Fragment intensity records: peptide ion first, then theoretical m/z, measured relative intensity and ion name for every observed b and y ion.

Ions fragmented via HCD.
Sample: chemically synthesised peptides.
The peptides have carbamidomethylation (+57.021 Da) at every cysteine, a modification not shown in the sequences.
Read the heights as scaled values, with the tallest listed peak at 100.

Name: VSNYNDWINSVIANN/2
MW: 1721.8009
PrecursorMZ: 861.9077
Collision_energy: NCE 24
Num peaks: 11
133.061 33 y1
247.104 100 y2
301.151 33 b3
318.141 99 y3
431.225 68 y4
693.284 22 b6
731.368 64 y7
844.452 23 y8
879.363 40 b7
992.447 43 b8
1292.591 42 b11

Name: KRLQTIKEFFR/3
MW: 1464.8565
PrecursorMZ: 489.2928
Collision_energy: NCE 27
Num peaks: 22
175.119 20 y1
285.203 3 b2
314.200 9 b5^2
322.187 6 y2
363.700 37 y5^2
370.742 14 b6^2
420.242 8 y6^2
434.790 23 b7^2
469.256 35 y3
470.766 3 y7^2
499.311 15 b8^2
526.346 8 b4
572.846 4 b9^2
598.298 100 y4
627.394 17 b5
646.380 6 b10^2
669.388 5 y10^2
726.393 94 y5
740.478 41 b6
839.477 10 y6
868.573 5 b7
940.525 4 y7

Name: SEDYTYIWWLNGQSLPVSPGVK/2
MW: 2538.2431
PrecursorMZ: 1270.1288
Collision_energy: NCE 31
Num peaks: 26
147.113 3 y1
217.082 4 b2
246.181 3 y2
303.203 4 y3
332.109 15 b3
400.255 61 y4
487.287 38 y5
495.172 7 b4
586.356 1 y6
596.220 7 b5
683.409 100 y7
759.283 10 b6
796.493 11 y8
872.367 8 b7
883.525 14 y9
1011.583 3 y10
1058.447 8 b8
1068.605 15 y11
1182.648 25 y12
1244.526 3 b9
1295.732 23 y13
1357.610 1 b10
1481.811 21 y14
1667.890 19 y15
1780.974 4 y16
1944.038 1 y17

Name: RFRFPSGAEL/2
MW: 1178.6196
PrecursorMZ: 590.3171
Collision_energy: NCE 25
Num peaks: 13
132.102 5 y1
261.145 6 y2
304.177 3 b2
396.219 7 b6^2
424.730 3 b7^2
460.248 5 b8^2
460.278 9 b3
524.770 100 b9^2
573.288 20 y6
607.346 9 b4
720.356 11 y7
876.457 3 y8
1023.526 10 y9